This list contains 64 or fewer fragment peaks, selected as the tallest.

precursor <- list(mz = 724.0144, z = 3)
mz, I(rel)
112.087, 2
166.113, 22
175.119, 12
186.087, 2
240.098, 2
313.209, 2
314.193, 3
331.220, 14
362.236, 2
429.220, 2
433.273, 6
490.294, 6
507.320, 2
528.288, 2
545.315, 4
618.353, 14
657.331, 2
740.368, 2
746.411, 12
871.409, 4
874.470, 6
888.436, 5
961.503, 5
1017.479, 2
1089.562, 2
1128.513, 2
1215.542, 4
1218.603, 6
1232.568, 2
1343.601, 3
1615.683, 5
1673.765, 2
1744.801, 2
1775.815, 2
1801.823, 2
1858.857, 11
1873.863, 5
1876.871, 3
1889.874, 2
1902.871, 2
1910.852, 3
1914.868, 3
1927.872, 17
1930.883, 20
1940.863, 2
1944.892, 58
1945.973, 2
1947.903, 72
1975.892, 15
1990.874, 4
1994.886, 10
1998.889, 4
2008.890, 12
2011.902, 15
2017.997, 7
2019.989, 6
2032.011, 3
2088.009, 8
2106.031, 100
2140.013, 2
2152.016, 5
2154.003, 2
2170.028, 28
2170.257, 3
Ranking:
1. [+304.2071]-GAGQQQSQEM[+15.9949]MEVDRR: possible
2. [+304.2071]-GAGQQQSQEMM[+15.9949]EVDRR: possible
The doubt is over which residue is modified.
Protein: Protein phosphatase 1 regulatory subunit 7 (Ppp1r7, Q5HZV9)
Residues: 6-21
Peaks accounted for for the leading candidate: imm. R-NH3 = 112.09, y2²⁺ = 166.11, y1 = 175.12, y2-H2O = 313.21, y2-NH3 = 314.19, y2 = 331.22, b1 = 362.24, y3-NH3 = 429.22, b2 = 433.27, b3 = 490.29, y4-NH3 = 528.29, y4 = 545.32, b4 = 618.35, y5-NH3 = 657.33, b5 = 746.41, b6 = 874.47, y7-CH4SO = 888.44, b7 = 961.50, y8-CH4SO = 1017.48, b8 = 1089.56, b9 = 1218.60, y10-CH4SO = 1232.57, y14-CH4SO = 1673.77, y15-CH4SO = 1744.80, b14-CH4SO = 1775.82, parent = 2170.03

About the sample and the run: Species of origin: Rattus norvegicus. Sample details: material: hippocampus; time: aged (70 weeks old at start); tmt mix: ethanol gavage and water gavage rats; fraction: 10. For digestion, trypsin was used. The peptides were measured on Q Exactive HF.